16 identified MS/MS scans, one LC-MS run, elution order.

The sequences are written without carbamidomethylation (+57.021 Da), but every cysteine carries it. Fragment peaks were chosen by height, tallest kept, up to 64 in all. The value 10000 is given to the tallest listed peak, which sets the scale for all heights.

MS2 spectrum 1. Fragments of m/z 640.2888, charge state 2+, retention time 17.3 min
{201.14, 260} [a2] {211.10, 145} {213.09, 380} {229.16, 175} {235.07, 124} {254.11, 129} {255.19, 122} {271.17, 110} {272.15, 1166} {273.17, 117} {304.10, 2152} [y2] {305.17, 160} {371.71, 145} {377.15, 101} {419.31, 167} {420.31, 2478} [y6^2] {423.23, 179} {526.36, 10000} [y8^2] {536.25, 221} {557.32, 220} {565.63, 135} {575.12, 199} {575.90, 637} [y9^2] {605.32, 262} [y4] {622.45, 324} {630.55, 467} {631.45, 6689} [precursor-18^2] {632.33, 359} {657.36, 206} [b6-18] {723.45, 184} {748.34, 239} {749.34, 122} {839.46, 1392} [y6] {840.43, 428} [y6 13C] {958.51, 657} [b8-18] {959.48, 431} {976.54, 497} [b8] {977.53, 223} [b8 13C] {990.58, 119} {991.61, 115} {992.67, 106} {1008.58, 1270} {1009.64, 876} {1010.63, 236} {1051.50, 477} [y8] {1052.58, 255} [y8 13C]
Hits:
- EVPDPHWDER (near certain)
Chemical formula: C56H78N16O19; Intensity explained: 75%; Cleavages seen: 5 of 9

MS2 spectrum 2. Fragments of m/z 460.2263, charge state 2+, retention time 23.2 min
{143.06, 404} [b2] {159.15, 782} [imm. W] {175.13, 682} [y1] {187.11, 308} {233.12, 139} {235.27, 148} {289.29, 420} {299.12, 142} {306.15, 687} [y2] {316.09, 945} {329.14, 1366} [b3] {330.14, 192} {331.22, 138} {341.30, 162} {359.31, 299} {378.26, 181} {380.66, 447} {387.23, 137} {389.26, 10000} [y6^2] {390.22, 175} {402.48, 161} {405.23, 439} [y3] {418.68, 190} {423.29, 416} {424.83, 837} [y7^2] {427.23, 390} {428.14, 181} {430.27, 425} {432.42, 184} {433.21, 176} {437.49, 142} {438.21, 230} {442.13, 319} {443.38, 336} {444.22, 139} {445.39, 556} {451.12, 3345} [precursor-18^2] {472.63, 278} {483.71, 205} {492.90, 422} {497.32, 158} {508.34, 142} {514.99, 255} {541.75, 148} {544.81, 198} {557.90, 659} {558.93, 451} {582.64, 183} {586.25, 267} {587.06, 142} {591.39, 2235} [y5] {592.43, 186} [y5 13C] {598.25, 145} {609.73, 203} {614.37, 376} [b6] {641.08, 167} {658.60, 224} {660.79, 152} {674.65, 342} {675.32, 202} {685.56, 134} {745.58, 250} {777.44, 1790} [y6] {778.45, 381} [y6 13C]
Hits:
- AAWEGVMR (near certain)
Chemical formula: C40H62N12O11S; Intensity explained: 64%; Cleavages seen: 6 of 7

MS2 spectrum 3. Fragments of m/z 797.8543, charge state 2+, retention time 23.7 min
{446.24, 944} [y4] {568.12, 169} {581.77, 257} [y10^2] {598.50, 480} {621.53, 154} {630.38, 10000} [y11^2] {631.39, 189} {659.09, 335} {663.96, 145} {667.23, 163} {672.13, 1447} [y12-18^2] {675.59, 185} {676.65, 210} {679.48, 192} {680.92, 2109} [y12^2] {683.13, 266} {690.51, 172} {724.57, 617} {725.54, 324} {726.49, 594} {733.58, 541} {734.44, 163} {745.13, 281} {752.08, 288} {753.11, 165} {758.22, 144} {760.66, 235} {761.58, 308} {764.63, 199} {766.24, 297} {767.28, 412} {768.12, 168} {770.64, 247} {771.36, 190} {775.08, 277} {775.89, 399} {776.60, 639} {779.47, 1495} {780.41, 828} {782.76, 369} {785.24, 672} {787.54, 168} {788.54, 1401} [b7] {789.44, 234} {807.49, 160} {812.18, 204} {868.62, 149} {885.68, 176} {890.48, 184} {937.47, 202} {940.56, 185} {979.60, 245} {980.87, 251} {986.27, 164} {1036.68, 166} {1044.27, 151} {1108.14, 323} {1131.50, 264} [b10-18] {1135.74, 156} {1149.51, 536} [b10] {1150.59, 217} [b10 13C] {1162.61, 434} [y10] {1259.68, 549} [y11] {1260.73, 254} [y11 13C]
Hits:
- SFTPPEEDM(ox)VPSSR (very likely)
Chemical formula: C67H103N17O26S; Intensity explained: 54%; Cleavages seen: 5 of 13

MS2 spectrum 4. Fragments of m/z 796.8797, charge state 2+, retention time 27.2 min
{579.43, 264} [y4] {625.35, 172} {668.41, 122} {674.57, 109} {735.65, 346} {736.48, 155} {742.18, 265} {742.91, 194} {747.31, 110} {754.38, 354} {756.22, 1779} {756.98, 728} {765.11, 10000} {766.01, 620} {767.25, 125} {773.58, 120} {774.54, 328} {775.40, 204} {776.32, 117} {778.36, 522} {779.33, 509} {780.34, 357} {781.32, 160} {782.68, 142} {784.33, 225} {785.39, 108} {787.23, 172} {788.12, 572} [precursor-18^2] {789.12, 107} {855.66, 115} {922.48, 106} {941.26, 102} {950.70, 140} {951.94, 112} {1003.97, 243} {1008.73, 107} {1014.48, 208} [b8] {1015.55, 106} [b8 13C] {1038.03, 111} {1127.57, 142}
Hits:
- RPM(ox)SSYFELYQR (very likely)
Chemical formula: C71H105N19O21S; Intensity explained: 6%; Cleavages seen: 1 of 11

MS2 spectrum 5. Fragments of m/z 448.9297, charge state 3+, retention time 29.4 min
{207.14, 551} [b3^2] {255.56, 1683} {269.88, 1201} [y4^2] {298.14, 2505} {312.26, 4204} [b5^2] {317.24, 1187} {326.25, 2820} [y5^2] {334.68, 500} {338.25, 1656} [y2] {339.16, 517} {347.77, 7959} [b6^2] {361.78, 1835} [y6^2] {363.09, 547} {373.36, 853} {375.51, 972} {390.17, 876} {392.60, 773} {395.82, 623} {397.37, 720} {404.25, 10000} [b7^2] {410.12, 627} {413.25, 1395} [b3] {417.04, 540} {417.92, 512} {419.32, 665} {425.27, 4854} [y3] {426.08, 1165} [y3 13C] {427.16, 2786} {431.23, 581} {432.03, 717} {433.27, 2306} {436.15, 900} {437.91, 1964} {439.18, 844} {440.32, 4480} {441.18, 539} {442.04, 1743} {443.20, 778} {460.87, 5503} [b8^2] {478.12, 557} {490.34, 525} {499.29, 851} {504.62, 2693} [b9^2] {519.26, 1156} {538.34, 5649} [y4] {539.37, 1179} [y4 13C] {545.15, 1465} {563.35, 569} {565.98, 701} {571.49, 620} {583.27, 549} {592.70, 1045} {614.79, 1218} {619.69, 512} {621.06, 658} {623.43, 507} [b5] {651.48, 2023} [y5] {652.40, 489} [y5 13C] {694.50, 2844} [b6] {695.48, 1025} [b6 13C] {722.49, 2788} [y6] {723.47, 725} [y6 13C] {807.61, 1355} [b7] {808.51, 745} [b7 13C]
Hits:
- RQQPLAILSYR (near certain)
Chemical formula: C60H101N19O16; Intensity explained: 61%; Cleavages seen: 6 of 10

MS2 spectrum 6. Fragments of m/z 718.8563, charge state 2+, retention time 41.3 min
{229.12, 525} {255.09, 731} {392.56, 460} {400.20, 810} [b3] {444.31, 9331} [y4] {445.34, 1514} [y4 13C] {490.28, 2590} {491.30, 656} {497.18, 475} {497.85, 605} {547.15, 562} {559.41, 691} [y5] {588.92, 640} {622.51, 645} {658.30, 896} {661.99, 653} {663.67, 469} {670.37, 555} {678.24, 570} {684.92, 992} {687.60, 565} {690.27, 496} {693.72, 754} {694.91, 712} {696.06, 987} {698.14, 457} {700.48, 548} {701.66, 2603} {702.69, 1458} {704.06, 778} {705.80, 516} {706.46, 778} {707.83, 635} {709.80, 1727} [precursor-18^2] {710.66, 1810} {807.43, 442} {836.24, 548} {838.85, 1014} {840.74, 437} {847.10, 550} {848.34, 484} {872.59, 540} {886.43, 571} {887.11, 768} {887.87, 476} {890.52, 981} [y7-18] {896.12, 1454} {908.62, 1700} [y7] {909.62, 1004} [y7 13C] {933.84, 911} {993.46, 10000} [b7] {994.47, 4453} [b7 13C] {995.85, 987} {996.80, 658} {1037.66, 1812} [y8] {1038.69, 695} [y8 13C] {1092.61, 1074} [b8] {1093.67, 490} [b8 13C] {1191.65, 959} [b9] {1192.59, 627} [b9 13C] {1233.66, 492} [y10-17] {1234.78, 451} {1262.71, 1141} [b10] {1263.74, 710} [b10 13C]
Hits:
- WGREWYDVVAR (near certain)
Chemical formula: C67H93N19O17; Intensity explained: 53%; Cleavages seen: 7 of 10

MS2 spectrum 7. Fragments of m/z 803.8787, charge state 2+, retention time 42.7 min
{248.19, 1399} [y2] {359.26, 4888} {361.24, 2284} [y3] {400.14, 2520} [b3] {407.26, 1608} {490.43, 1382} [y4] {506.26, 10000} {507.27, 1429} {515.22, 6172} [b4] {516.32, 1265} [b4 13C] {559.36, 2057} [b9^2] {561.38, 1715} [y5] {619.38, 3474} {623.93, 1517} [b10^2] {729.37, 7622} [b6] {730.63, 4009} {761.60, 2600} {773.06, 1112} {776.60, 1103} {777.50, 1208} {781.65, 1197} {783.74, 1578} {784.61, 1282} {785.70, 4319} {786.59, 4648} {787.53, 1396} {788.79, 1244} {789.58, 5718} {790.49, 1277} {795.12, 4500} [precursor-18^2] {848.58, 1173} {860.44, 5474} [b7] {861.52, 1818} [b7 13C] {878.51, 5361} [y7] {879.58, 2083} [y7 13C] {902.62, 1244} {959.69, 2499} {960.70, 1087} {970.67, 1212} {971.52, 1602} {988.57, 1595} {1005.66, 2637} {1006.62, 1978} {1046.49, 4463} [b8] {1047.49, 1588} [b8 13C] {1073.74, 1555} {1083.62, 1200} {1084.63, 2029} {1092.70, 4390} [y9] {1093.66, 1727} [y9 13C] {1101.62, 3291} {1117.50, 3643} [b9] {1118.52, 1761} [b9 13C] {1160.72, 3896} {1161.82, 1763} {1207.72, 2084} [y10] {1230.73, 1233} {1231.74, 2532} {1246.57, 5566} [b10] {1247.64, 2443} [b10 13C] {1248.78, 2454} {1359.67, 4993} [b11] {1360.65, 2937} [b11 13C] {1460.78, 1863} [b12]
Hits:
- RQDDVDMWAELTK (near certain)
Chemical formula: C68H107N19O24S; Intensity explained: 49%; Cleavages seen: 9 of 12

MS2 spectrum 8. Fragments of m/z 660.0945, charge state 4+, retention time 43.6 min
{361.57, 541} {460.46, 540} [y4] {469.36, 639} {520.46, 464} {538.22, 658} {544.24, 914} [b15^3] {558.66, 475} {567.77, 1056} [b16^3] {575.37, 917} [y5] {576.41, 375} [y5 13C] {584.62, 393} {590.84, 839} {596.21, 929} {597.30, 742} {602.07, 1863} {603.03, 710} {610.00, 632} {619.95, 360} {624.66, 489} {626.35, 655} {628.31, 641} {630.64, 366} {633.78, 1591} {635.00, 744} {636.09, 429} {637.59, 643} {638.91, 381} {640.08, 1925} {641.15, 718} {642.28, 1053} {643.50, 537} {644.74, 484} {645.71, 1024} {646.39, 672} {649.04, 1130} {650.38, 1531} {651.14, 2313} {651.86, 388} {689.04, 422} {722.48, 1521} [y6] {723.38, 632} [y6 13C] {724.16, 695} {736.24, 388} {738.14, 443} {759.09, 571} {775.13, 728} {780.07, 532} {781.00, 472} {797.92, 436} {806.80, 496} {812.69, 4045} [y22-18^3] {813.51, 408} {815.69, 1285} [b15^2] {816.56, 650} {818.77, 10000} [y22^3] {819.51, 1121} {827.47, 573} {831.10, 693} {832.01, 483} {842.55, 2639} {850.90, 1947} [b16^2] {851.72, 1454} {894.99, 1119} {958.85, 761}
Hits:
- LALEIHPDRNPSQSAASQFDVLTK (near certain)
Chemical formula: C115H185N33O38; Intensity explained: 36%; Cleavages seen: 6 of 23

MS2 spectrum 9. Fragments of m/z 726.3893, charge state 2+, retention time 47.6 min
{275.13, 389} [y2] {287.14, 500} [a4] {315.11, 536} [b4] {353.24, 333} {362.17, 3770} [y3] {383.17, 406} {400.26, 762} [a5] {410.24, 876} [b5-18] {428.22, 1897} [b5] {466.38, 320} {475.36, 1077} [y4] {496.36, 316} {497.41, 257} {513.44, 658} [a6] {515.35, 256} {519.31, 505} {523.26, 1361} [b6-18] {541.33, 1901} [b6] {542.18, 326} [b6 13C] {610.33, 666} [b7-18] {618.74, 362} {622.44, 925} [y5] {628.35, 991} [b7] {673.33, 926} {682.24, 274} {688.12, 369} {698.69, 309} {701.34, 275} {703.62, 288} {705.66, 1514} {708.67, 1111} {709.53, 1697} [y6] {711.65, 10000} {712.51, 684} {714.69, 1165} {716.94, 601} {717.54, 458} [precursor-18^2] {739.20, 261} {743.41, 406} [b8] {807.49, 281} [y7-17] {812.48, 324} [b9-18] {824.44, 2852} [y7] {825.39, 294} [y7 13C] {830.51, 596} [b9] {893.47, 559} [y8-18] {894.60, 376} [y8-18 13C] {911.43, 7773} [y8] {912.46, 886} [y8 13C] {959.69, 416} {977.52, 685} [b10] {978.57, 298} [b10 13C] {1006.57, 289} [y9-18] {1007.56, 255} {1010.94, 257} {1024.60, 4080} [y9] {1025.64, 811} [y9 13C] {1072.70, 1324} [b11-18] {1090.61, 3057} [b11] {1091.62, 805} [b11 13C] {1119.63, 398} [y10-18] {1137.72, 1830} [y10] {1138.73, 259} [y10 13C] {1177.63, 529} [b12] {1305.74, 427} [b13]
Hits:
- GSAVLLSDSFLSQK (near certain)
Chemical formula: C64H106N16O22; Intensity explained: 69%; Cleavages seen: 10 of 13

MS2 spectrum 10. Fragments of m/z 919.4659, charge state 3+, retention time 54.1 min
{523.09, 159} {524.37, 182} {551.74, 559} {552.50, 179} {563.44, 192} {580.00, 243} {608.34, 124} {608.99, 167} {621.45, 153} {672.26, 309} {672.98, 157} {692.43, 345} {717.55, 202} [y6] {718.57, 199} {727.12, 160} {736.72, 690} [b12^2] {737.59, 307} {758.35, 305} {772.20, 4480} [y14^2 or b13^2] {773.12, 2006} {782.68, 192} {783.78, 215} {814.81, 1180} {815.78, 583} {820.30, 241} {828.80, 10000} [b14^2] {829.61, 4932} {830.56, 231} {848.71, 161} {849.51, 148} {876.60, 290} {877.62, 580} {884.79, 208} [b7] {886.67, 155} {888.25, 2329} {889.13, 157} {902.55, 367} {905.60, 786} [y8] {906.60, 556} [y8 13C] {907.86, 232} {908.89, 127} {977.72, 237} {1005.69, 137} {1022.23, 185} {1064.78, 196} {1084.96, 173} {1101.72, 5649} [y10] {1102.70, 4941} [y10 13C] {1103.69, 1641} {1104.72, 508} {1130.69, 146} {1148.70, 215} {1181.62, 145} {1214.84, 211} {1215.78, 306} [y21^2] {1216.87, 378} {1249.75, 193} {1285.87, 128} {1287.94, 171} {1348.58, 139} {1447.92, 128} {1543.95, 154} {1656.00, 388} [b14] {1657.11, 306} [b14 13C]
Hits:
- IRGFCHLCIGQEAIPVGMENVLSR (near certain)
Chemical formula: C118H194N36O34S3; Intensity explained: 55%; Cleavages seen: 6 of 23

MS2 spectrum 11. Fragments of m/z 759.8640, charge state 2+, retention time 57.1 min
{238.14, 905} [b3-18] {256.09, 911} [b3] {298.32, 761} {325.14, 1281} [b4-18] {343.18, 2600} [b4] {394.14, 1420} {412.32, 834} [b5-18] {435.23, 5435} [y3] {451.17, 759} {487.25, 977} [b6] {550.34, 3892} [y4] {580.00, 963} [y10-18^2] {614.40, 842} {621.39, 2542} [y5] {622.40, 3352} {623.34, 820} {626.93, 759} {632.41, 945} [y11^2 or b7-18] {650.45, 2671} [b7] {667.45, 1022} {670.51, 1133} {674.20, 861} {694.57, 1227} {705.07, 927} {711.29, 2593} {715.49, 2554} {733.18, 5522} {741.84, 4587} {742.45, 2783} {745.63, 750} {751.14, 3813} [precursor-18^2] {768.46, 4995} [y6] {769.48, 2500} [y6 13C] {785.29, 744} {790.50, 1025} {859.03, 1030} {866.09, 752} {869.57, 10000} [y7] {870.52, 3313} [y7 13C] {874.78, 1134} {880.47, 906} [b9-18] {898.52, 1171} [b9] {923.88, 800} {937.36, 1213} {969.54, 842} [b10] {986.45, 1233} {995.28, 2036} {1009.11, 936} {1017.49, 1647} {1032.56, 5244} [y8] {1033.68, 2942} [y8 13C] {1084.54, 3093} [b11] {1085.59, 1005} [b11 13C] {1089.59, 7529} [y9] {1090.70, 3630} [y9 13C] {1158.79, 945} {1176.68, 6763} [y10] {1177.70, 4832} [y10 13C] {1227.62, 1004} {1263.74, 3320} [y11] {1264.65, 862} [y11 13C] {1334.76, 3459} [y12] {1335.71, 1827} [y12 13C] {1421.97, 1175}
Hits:
- PSASSGYTFADFLR (near certain)
Chemical formula: C69H99N17O22; Intensity explained: 67%; Cleavages seen: 10 of 13

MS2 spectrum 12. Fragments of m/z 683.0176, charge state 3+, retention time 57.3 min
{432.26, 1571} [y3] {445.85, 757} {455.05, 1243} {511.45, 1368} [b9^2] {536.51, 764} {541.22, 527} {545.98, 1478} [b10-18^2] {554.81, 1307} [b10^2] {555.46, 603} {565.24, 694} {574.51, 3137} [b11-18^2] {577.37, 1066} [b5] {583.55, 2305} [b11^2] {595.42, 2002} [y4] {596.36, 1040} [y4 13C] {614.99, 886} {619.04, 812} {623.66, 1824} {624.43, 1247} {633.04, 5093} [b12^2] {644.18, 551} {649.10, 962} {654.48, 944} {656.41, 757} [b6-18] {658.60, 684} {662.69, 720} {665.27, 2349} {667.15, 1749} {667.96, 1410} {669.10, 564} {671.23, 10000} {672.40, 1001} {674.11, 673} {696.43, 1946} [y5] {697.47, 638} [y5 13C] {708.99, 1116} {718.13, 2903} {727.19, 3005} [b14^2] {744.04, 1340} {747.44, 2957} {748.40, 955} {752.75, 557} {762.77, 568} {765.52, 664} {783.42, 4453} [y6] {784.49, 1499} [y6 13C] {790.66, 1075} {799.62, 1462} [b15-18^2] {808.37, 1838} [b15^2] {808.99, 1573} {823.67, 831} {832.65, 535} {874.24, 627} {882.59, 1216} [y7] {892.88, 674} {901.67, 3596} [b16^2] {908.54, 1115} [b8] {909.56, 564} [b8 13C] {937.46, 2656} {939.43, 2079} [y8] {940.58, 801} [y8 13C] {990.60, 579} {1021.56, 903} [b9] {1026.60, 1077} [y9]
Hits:
- RFATTPSFLSGVSTYWAR (near certain)
Chemical formula: C95H139N25O26; Intensity explained: 48%; Cleavages seen: 10 of 17

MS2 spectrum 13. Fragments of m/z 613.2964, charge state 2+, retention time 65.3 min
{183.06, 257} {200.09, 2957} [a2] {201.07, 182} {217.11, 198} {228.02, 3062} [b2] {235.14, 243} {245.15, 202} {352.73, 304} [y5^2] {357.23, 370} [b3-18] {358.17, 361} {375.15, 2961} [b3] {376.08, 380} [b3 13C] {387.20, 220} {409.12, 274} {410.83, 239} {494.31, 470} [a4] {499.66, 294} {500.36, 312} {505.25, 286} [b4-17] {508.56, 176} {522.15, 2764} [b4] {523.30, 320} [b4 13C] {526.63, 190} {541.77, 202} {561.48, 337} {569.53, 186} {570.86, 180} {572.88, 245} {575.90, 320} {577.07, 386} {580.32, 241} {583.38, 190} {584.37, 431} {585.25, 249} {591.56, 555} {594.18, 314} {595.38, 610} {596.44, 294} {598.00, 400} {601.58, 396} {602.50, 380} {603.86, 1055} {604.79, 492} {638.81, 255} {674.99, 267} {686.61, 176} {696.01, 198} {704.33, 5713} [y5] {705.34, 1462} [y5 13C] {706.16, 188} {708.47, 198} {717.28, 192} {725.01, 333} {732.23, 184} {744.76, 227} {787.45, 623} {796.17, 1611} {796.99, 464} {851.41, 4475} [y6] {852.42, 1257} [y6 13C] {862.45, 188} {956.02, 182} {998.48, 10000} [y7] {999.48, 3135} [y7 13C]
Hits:
- NIFFPMWDR (very likely)
Chemical formula: C59H80N14O13S; Intensity explained: 72%; Cleavages seen: 3 of 8

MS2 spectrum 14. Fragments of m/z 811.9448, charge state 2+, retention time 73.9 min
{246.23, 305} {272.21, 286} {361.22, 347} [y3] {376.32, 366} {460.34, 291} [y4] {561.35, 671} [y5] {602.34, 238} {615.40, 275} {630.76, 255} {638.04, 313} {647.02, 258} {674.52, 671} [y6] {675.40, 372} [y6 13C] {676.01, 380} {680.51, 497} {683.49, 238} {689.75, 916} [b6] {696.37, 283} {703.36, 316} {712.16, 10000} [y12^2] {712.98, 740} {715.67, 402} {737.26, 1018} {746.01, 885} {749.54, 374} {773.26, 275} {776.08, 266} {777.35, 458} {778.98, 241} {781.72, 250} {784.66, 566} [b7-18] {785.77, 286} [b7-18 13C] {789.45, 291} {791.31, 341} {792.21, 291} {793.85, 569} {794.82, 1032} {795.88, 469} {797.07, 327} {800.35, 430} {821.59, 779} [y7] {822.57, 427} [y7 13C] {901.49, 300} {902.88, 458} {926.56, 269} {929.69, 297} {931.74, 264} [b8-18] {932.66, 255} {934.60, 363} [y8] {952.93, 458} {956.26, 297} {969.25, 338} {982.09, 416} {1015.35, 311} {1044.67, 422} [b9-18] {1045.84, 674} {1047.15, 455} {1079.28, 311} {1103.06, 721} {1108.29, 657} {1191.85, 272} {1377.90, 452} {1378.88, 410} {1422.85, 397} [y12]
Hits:
- TVPYDLLFITVGER (near certain)
Chemical formula: C76H119N17O22; Intensity explained: 46%; Cleavages seen: 7 of 13

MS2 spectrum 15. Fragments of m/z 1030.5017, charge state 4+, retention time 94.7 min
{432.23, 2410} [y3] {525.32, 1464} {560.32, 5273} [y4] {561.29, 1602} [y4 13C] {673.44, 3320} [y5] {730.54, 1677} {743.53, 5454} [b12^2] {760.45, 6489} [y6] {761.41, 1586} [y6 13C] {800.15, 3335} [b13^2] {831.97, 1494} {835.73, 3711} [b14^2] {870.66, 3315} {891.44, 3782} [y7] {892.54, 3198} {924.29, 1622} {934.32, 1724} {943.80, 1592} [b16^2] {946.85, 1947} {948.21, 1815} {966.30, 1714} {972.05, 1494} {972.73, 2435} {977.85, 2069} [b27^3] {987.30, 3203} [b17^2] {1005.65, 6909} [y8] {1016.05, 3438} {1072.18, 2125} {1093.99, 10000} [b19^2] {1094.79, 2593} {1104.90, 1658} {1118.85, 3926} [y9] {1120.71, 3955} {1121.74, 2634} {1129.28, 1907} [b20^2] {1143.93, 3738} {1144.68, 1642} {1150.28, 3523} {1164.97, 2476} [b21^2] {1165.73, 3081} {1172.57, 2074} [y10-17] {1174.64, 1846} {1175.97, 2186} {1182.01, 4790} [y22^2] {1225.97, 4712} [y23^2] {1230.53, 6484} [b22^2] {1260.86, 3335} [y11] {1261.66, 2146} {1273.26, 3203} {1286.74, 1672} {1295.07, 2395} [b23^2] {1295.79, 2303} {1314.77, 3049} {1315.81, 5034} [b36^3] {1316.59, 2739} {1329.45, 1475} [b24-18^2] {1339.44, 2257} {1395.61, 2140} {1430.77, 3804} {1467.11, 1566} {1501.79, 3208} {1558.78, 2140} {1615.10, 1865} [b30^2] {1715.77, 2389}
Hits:
- HLYAQHPYAWFAIASESNVAAMESLAAALNMSIQQER (near certain)
Chemical formula: C183H276N50O55S2; Intensity explained: 53%; Cleavages seen: 21 of 36

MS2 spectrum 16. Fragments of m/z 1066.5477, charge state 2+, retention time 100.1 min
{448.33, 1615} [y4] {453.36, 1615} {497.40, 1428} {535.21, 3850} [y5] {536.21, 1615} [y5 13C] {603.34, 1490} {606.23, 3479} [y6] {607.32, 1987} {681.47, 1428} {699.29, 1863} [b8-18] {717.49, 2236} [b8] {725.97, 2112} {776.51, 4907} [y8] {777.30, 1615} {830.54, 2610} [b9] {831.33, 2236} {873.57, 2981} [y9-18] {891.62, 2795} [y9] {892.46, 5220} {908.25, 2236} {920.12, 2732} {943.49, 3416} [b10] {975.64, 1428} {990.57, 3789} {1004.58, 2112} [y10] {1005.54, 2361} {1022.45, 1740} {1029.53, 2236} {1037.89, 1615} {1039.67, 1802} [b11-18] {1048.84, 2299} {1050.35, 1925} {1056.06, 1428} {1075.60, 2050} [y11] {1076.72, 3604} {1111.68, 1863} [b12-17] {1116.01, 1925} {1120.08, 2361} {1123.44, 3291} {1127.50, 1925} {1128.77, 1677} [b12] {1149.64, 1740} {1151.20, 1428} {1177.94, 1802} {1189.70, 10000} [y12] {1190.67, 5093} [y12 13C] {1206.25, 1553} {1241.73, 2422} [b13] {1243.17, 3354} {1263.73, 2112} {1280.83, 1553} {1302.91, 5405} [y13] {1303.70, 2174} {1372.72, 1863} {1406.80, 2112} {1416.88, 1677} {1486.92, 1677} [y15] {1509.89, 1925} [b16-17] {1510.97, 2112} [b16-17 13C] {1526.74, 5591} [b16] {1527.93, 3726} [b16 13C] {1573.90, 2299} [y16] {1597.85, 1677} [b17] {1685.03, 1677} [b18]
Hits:
- DSGVSLSALLNAIDGIASSEGR (near certain)
Chemical formula: C88H150N26O35; Intensity explained: 52%; Cleavages seen: 12 of 21

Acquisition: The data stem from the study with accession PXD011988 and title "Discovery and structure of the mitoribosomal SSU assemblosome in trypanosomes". Sampled organism(s): Trypanosoma brucei brucei TREU927. Affinity-purified small subunit assembly intermediate of the Trypanosoma brucei mitochondrial ribosome was analysed by LC-MS/MS to inventory mitoribosomal proteins and maturation factors. The inventory supported a cryo-EM structure. No comparison groups are designed. Reduction (TCEP), alkylation (iodoacetamide), Lys-C and trypsin digestion, Sep-Pak tC18 cleanup; LC-MS/MS on LTQ Orbitrap Elite, 120,000 resolution MS1, ion trap fragmentation. The sample: strain: TREU927; material: affinity-purified mitoribosomal small subunit assembly intermediate. Proteins were subjected to digestion with trypsin. Source instrument: LTQ Orbitrap Elite. Low-resolution MS/MS; allow 0.5 m/z on fragment masses.